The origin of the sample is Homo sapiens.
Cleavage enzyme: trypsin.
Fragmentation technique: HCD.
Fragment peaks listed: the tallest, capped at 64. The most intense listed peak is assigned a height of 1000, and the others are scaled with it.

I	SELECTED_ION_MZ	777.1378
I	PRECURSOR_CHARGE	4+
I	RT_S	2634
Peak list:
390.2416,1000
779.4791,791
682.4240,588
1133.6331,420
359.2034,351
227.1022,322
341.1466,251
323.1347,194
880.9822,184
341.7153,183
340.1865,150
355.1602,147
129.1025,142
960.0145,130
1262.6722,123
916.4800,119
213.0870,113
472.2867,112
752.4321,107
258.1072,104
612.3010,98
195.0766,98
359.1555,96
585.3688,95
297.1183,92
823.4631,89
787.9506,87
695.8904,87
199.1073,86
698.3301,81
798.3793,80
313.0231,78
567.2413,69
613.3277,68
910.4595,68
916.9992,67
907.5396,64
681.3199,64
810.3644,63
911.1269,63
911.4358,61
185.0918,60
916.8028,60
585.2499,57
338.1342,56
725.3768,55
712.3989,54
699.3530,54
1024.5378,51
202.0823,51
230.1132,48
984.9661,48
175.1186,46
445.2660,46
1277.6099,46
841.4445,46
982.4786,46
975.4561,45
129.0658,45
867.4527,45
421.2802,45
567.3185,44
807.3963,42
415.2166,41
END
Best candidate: ETQPEIGSSQESADAALKEPEQPPLIPSR isolated at M+1
Certainty: 85%
Also possible: ETQPEIGSSQ(deam)ESADAALKEPEQPPLIPSR, probability 5%
Deamidation and a 13C precursor both add about 1 Da.
Modified residues: none; Calculated mass: 3103.5310 Da; Intensity explained: 75%; From protein: Beta-taxilin (TXLNB, Q8N3L3); Taxon: Homo sapiens; Neutral mass: 3104.522 Da (M+1 peak); Order taken from the database: E1-Q3, P4-E5, G7-Q10, S12-A13, P20-E21, P27-S28
Assigned peaks, taking the likeliest candidate: 175.1186 = y1, 359.2034 = y3, 472.2867 = y4, 585.3688 = y5, 682.4240 = y6, 341.7153 = y6(2+), 779.4791 = y7, 390.2416 = y7(2+), 907.5396 = y8, 1133.6331 = y10, 567.3185 = y10(2+), 1262.6722 = y11, 695.8904 = y12(2+), 752.4321 = y13(2+), 787.9506 = y14(2+), 823.4631 = y15(2+), 880.9822 = y16(2+), 960.0145 = y18(2+), 1024.5378 = y19(2+), 359.1555 = b3, 585.2499 = b5, 698.3301 = b6, 445.2660 = y8-H2O(2+), 213.0870 = b2-H2O, 341.1466 = b3-H2O, 567.2413 = b5-H2O, 185.0918 = int. PS, 199.1073 = int. PE-CO, 227.1022 = int. PE, 230.1132 = int. TQ, 258.1072 = int. QE, 340.1865 = int. PEI, 355.1602 = int. QPE, 421.2802 = int. PPLI